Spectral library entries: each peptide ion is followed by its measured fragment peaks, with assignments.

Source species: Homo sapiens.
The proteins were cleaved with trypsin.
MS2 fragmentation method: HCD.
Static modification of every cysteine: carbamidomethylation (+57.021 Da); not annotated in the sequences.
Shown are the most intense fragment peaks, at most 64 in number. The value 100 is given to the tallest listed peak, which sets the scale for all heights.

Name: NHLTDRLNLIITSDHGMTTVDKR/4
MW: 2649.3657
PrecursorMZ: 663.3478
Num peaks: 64
110.071 25 imm(H)
129.102 3
175.119 19 y1+
207.087 4
224.114 4 a2+
235.082 29 b2-NH3+
252.109 43 b2+
303.213 100 y2+
348.165 3 b3-NH3+
365.193 10 b3+
417.197 3 int. ITSD
474.238 4 b8-NH3++
482.751 9 b8++
522.766 15 y9++
530.780 8 b9-NH3++
539.293 19 b9++
581.975 3 b15+++
587.323 4 b10-NH3++
589.635 3
595.305 5
595.835 10 b10++
600.983 10 b16+++
618.358 7 y5+
634.839 7 y22++++
635.088 11 y22++++ 13C
650.335 6
650.582 7
652.380 4 b11++
654.592 5
654.840 13
655.086 12
658.849 4 prec-H2O++++
659.094 18 prec-NH3++++
659.342 22 prec-NH3++++ 13C
674.318 6 y12++
713.395 3
719.402 18 y6+
730.861 8 y13++
742.315 4
746.910 3
762.733 14 y20+++
775.418 4
777.721 4
778.043 3
783.396 5 b21+++
787.408 4 y14++
794.426 5
795.079 3
800.428 25 y21+++
803.928 4 b14++
826.482 5
850.444 10 b7+
907.465 27 y8+
939.561 5
992.493 6
1044.524 3 y9+
1045.403 4
1049.035 9
1049.537 12
1077.580 3 b9+
1158.507 5
1159.526 3
1190.665 3 b10+
1355.752 5
Probability: 0.99

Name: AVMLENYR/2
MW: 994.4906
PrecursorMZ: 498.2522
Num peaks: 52
102.055 1 imm(E)
104.053 21 imm(M)
110.072 7
120.081 3
129.103 2
130.065 2
136.076 5 imm(Y)
143.118 72 a2+
159.092 3
170.060 1
171.113 34 b2+
175.119 7 y1+
181.098 1
203.122 3 int. VM-CO
210.025 1
212.114 3
212.121 2
217.137 19 int. ML-CO
231.116 2 int. VM
240.098 2
245.132 6 int. ML
257.132 7
283.144 2
302.153 10 b3+
321.156 1 y2-NH3+
338.183 2 y2+
347.680 1 y5++
402.246 3
404.687 1 y6-NH3++
407.712 1
413.200 5 y6++
435.199 2 y3-NH3+
452.225 13 y3+
482.925 2
483.260 2
515.331 3
519.307 3
553.617 3
563.258 2 y4-H2O+
572.624 2
572.959 4
573.292 3
581.269 53 y4+
634.651 2
634.985 3
635.320 2
677.329 1 y5-NH3+
694.353 57 y5+
808.367 2 y6-NH3+
825.394 100 y6+
840.386 4
924.462 2 y7+
Probability: 0.99

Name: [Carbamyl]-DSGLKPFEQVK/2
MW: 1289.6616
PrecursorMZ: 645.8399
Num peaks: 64
101.072 15 imm(Q)
102.055 7 imm(E)
110.072 9
120.081 10 imm(F)
129.103 100 y1-H2O+
130.087 18 y1-NH3+
131.045 5 a1+
136.076 9
143.117 5 int. GL-CO
147.113 32 y1+
157.133 6
159.040 13 b1+
171.113 9 int. GL
175.119 13
183.112 3
187.070 5
212.102 3
221.924 10
228.060 10 b2-H2O+
228.134 10 int. QV
242.075 5
242.184 8 int. LK
244.094 9
244.164 5
245.126 5 int. PF
246.181 12 y2+
258.143 3 int. SGL
260.086 6
285.083 37 b3-H2O+
303.095 36 b3+
329.180 3
356.229 4 y3-H2O+
357.172 5
357.213 6 y3-NH3+
374.169 13 int. PFE
374.235 5 y3+
376.218 10
416.173 7 b4+
438.259 9 y7++
440.220 5
475.283 3
478.305 7
502.227 19 int. PFEQ
566.820 11 y10++
601.303 14
624.333 13
624.826 6
627.337 7
630.322 7
636.821 3 prec-H2O++
637.311 5
650.342 3 y5+
729.375 5
730.373 5 y6-NH3+
747.404 62 y6+
759.388 6
835.433 18
836.421 5
875.497 13 y7+
876.486 6
887.446 6
934.474 8
1025.542 3
1177.571 5
Probability: 0.99

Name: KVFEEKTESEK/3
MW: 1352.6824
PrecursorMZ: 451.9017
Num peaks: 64
110.071 7
120.081 27 imm(F)
129.102 100 y1-H2O+
130.086 20 y1-NH3+
147.113 26 y1+
166.061 3
175.119 7
183.149 18
189.086 3
195.113 3
200.139 2
201.123 2
203.102 3 int. TE-CO
210.160 3 b2-H2O+
211.144 8 b2-NH3+
213.086 2 int. TE-H2O
213.123 3
219.149 14 int. VF-CO
228.170 4 b2+
231.097 5 int. TE
240.134 12
247.144 7 int. VF
249.123 13 int. FE-CO
258.145 9 y2-H2O+
276.155 4 y2+
277.118 12 int. FE
294.181 3
318.129 3 int. TES
352.678 2 y6-NH3++
358.212 4 b3-NH3+
363.187 18 y3+
376.185 3 int. VFE
406.161 5 int. FEE
416.705 6 y7-H2O++
425.710 3 y7++
428.212 2
430.905 4
445.898 2 prec-H2O+++
446.224 6 prec-NH3+++
474.219 5 y4-H2O+
481.226 9 y8-H2O++
487.254 4 b4-NH3+
490.231 4 y8++
492.229 10 y4+
511.739 2
554.759 6 y9-H2O++
557.253 2
557.287 5
563.766 22 y9++
575.266 7 y5-H2O+
587.315 4
593.277 26 y5+
604.296 3 b10++
613.300 6 y10++
616.296 2 b5-NH3+
633.325 3 b5+
702.397 3
721.373 9 y6+
773.435 5
832.410 5 y7-H2O+
850.414 12 y7+
961.447 6 y8-H2O+
979.457 17 y8+
1126.525 3 y9+
Probability: 0.99